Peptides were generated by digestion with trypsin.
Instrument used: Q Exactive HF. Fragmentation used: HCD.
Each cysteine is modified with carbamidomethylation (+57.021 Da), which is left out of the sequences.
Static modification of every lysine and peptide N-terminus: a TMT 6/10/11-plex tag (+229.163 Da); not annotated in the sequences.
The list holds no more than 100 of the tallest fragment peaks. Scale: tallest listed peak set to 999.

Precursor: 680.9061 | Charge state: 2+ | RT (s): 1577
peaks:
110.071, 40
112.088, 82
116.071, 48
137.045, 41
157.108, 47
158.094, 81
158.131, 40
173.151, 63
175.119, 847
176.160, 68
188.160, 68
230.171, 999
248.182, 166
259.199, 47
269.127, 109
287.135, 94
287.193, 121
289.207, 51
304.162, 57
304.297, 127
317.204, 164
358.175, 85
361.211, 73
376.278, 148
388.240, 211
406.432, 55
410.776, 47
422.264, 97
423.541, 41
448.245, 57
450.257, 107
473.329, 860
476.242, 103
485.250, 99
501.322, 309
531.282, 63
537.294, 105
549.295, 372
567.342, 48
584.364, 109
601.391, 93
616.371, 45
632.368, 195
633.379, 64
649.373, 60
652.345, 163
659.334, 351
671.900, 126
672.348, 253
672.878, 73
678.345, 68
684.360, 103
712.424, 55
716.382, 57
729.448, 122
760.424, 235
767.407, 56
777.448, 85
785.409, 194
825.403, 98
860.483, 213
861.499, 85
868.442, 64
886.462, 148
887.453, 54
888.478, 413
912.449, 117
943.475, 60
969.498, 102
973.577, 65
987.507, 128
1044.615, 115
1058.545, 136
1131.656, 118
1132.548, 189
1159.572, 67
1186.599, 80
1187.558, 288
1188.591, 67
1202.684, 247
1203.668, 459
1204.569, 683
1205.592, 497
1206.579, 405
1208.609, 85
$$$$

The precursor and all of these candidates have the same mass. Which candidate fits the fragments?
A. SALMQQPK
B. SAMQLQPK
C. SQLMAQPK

Chosen: A (SALMQQPK). A count of matched b and y ions gives 13 for A, 9 for B and 7 for C.

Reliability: very high, 99%
Fragment matches: 230.171 [tag ion], 473.329 [y2], 888.478 [b6], 501.322 [b3], 760.424 [b5], 860.483 [y5], 388.240 [b2], 632.368 [b4], 317.204 [b1], 376.278 [y1], 671.900 [precursor-H2O^2], 729.448 [y4], 1044.615 [y7], 584.364 [y3-NH3], 601.391 [y3], 973.577 [y6], 712.424 [y4-NH3], 289.207 [a1]
Further peaks fit a co-eluting peptide: GYSFTTTAER [z=2] - 175.119 [y1], 304.162 [y2], 450.257 [b2], 678.345 [y6], 684.360 [b4], 785.409 [b5], 912.449 [y8], 987.507 [b7], 1058.545 [b8]